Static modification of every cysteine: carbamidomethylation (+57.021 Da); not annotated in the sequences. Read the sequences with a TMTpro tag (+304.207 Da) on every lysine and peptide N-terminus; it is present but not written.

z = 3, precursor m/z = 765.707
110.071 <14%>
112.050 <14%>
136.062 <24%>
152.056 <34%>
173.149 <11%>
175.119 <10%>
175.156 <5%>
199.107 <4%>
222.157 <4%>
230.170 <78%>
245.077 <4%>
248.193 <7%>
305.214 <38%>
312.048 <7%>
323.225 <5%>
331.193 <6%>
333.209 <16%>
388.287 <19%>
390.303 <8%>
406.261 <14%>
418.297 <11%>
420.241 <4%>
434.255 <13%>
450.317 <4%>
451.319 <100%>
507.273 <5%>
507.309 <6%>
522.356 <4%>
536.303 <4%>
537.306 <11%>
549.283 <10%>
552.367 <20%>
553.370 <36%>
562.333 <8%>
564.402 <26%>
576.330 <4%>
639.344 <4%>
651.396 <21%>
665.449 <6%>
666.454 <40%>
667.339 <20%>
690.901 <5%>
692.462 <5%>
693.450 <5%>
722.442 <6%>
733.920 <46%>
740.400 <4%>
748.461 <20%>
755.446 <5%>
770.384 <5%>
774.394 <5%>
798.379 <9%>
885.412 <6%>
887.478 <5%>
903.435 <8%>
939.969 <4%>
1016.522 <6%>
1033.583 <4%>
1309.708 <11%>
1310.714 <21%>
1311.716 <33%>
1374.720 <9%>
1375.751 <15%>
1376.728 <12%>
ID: TTCMSSQGSDDEQIK 0.99
Molecular formula: C80[13C]14H157N21[15N]4O36S2 | Calculated monoisotopic mass: 2294.1016 Da | Share of listed intensity explained: 25% | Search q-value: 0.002 | From protein: Septin-10 (SEPTIN10, Q9P0V9) | Organism: Homo sapiens | Order not fixed by the main ion series: S6-E12
Ions assigned:
451.319	y1
564.402	y2
692.462	y3
406.261	b1
507.309	b2
667.339	b3
798.379	b4
885.412	b5
639.344	a3
770.384	a4
305.214	cleaved tag

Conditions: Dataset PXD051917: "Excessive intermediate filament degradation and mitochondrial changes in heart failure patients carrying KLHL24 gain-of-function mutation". The sample analysed here came from Homo sapiens. Proteins were subjected to digestion with trypsin. Recorded with HCD fragmentation (instrument: Orbitrap Exploris 480).